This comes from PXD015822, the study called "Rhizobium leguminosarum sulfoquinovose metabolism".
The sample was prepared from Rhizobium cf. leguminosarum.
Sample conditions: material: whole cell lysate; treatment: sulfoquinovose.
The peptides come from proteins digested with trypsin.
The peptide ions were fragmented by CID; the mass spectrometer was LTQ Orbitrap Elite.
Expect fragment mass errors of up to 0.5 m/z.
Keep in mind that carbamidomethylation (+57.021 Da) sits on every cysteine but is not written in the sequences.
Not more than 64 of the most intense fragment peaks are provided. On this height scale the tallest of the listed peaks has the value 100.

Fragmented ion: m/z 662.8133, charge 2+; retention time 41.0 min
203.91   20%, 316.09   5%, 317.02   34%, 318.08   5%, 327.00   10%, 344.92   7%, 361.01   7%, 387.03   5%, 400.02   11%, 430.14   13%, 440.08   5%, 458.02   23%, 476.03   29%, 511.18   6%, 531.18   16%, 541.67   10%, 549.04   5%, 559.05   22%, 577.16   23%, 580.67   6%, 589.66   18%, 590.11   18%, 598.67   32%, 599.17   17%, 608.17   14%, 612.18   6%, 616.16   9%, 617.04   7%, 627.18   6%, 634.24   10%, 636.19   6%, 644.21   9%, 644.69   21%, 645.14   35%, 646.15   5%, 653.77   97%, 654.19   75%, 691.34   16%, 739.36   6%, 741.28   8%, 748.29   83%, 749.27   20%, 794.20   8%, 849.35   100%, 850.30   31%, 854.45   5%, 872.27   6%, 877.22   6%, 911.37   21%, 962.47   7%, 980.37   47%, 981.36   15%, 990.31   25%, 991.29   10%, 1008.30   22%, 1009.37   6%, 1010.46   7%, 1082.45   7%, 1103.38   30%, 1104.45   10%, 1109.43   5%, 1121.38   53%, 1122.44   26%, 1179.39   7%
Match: GASEMTGCTILGK
Reliability: 0.99
Also possible: none
Modifications: only the fixed ones
Chemical formula: C53H93N15O20S2
Theoretical neutral mass: 1323.6163 Da
Intensity explained: 71%
Peaks accounted for:
* 203.91 = y2
* 317.02 = y3
* 327.00 = b4-H2O
* 344.92 = b4
* 430.14 = y4
* 458.02 = b5-H2O
* 476.03 = b5
* 531.18 = y5
* 549.04 = a6
* 559.05 = b6-H2O
* 577.16 = b6
* 598.67 = y11^2
* 616.16 = b7-H2O
* 634.24 = b7 or y12^2
* 653.77 = parent-H2O^2
* 691.34 = y6
* 748.29 = y7
* 749.27 = y7+i
* 794.20 = b8
* 849.35 = y8
* 850.30 = y8+i
* 877.22 = b9-H2O
* 962.47 = y9-H2O
* 980.37 = y9
* 981.36 = y9+i
* 990.31 = b10-H2O
* 991.29 = b10-H2O+i
* 1008.30 = b10
* 1009.37 = b10+i
* 1103.38 = b11-H2O
* 1104.45 = b11-H2O+i
* 1109.43 = y10
* 1121.38 = b11
* 1122.44 = b11+i
* 1179.39 = y11-NH3